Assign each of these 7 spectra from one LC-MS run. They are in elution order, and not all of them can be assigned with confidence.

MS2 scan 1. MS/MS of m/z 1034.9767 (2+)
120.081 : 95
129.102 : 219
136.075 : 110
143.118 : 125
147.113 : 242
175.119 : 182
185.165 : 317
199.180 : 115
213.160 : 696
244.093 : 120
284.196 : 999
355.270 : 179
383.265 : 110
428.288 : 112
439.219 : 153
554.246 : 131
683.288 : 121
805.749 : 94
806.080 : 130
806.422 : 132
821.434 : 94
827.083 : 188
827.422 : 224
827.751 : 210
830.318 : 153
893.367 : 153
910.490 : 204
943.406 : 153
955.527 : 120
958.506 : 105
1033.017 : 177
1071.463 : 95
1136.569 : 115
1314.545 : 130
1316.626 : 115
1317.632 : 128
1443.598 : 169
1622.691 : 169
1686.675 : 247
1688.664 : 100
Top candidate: VLAVN[+0.9840]QENEQLM[+15.9949]EDYEK
Posterior probability: 0.85
Next best: VLAVNQ[+0.9840]ENEQLM[+15.9949]EDYEK, probability 0.10
Matched intensity: 61% | Bond coverage: 12 of 16
Assigned peaks, taking the likeliest candidate: 147.113 [y_1] | 439.219 [y_3] | 554.246 [y_4] | 683.288 [y_5] | 830.318 [y_6] | 943.406 [y_7] | 1071.463 [y_8] | 1314.545 [y_10] | 1443.598 [y_11] | 1686.675 [y_13] | 893.367 [y_14++] | 213.160 [b_2] | 284.196 [b_3] | 383.265 [b_4] | 129.102 [y_1-H2O] | 185.165 [a_2] | 355.270 [a_4] | 244.093 [int N[+0.9840]Q] | 136.075 [Y immonium]

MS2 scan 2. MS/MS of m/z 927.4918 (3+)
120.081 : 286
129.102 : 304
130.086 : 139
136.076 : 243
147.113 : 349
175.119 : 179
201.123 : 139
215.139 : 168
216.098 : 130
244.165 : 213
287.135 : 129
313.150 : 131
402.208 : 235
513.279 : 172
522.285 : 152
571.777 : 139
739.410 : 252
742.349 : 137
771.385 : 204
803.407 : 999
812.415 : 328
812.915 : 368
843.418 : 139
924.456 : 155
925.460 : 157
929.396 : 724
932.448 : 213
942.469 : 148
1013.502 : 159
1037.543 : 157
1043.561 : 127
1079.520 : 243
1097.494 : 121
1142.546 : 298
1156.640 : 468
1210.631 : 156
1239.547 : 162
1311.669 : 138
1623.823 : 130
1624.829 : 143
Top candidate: SM[+15.9949]LRPLELSLPSQTSYSENEILKK at M+1
Posterior probability: 0.60
Next best: anything else, probability 0.40
Assigned peaks: 147.113 [y_1] | 1210.631 [y_10] | 1311.669 [y_11] | 1623.823 [y_14] | 812.415 [y_14++] | 1043.561 [b_9] | 522.285 [b_9++] | 1156.640 [b_10] | 129.102 [y_1-H2O] | 130.086 [y_1-NH3] | 803.407 [y_14-H2O++] | 513.279 [b_9-H2O++] | 313.150 [int PSQ] | 136.076 [Y immonium] | 812.915 [y_14++ isotope] | 1624.829 [y_14 isotope]

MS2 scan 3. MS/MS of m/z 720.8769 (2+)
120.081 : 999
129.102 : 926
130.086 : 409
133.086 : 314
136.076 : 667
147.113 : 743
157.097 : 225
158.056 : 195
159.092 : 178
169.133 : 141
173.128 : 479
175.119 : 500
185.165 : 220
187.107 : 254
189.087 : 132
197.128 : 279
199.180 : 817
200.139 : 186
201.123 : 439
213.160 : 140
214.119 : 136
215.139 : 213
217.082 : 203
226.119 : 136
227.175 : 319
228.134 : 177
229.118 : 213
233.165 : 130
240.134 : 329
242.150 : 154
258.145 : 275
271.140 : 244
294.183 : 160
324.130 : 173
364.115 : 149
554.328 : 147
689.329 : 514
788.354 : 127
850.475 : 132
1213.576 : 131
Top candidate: LLDTM[+15.9949]VDTFLQK at M+1
Posterior probability: 0.55
Next best: anything else, probability 0.45
Assigned peaks: 147.113 [y_1] | 850.475 [y_7] | 1213.576 [y_10] | 227.175 [b_2] | 129.102 [y_1-H2O] | 130.086 [y_1-NH3] | 258.145 [y_2-NH3] | 199.180 [a_2] | 364.115 [int DTM[+15.9949]] | 120.081 [F immonium]

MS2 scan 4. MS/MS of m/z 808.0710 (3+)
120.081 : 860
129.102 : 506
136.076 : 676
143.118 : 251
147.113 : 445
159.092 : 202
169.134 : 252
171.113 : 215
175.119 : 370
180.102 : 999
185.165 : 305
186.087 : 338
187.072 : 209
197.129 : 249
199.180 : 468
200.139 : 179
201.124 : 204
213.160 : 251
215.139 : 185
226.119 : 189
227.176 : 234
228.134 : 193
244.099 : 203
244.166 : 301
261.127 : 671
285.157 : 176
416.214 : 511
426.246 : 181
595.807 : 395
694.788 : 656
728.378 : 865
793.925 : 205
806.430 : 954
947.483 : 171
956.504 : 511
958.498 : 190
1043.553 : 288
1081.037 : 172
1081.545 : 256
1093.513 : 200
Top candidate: IM[+15.9949]VGSTDDPSVFSLPDSKLPGDK at M+1
Posterior probability: 0.60
Next best: anything else, probability 0.40
Assigned peaks: 147.113 [y_1] | 416.214 [y_4] | 956.504 [y_9] | 793.925 [y_15++] | 1081.037 [y_21++] | 261.127 [b_2] | 129.102 [y_1-H2O] | 197.129 [b_2-CH4SO] | 120.081 [F immonium] | 1081.545 [y_21++ isotope]

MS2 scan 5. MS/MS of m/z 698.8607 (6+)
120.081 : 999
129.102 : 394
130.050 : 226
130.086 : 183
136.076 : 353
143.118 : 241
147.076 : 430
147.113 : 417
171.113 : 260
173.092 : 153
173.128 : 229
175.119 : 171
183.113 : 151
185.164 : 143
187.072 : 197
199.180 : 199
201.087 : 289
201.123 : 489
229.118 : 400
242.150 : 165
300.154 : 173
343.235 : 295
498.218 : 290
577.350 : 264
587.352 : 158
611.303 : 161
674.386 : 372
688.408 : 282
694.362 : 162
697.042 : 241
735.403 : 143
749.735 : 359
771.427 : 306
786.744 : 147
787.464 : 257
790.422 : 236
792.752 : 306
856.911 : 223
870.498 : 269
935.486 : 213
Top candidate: IDDM[+15.9949]LNVSGHLLSTAEVESALVEHEAVAEAAVVGHPHPVK at M+1
Posterior probability: 0.85
Next best: anything else, probability 0.15
Matched intensity: 41% | Bond coverage: 10 of 39
Assigned peaks: 147.113 [y_1] | 343.235 [y_3] | 577.350 [y_5] | 771.427 [y_7] | 870.498 [y_8] | 697.042 [y_20+++] | 749.735 [y_22+++] | 792.752 [y_23+++] | 229.118 [b_2] | 856.911 [b_16++] | 129.102 [y_1-H2O] | 130.086 [y_1-NH3] | 201.123 [a_2] | 242.150 [int AVA] | 300.154 [int AEV]

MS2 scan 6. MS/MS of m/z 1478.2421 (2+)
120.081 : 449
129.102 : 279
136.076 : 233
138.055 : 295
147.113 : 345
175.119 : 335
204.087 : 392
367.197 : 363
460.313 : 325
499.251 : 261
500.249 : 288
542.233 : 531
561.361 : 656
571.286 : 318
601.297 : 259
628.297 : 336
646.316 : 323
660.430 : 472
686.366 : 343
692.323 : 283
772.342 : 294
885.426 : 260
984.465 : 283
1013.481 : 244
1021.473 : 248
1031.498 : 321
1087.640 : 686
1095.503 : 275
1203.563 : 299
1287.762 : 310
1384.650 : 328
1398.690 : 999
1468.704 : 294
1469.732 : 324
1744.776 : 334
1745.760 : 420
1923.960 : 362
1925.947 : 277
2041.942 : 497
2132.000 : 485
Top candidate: LGTSDATGSLQGDSM[+15.9949]TETVAENIVTSILK at M+1
Posterior probability: 0.90
Matched intensity: 35% | Bond coverage: 8 of 28
Assigned peaks: 147.113 [y_1] | 460.313 [y_4] | 561.361 [y_5] | 660.430 [y_6] | 1087.640 [y_10] | 1287.762 [y_12] | 1923.960 [y_18] | 1031.498 [b_11] | 1203.563 [b_13] | 129.102 [y_1-H2O] | 628.297 [b_7-H2O] | 772.342 [b_9-H2O] | 885.426 [b_10-H2O] | 1013.481 [b_11-H2O]

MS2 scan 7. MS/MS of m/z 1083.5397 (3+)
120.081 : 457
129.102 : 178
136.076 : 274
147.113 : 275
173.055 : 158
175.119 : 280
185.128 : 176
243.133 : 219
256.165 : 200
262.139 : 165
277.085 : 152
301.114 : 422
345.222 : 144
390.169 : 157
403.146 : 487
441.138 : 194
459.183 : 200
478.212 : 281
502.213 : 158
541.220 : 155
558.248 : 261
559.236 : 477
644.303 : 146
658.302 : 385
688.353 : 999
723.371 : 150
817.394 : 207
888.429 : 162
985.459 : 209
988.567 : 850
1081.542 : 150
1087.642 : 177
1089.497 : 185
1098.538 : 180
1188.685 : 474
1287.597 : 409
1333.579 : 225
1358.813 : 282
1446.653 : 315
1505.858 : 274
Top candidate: DSGGAAVAEQVLSIM[+15.9949]EIILDESNAEPLSEDK at M+2
Posterior probability: 0.90
Matched intensity: 36% | Bond coverage: 13 of 30
Assigned peaks: 147.113 [y_1] | 262.139 [y_2] | 478.212 [y_4] | 688.353 [y_6] | 817.394 [y_7] | 888.429 [y_8] | 1089.497 [y_10] | 1333.579 [y_12] | 1446.653 [y_13] | 459.183 [b_6] | 558.248 [b_7] | 985.459 [b_11] | 1098.538 [b_12] | 129.102 [y_1-H2O] | 390.169 [int IM[+15.9949]E]

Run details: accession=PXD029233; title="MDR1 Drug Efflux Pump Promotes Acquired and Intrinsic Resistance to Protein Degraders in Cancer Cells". Source organism: Homo sapiens. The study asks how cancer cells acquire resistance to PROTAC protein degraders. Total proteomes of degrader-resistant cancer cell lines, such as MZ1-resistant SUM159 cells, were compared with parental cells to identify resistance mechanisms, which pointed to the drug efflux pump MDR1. Experimental condition: strain: SUM159; material: cancer cells; resistance: MZ1-resistant; extract: total proteome. enzyme=trypsin. Fragmentation used: HCD.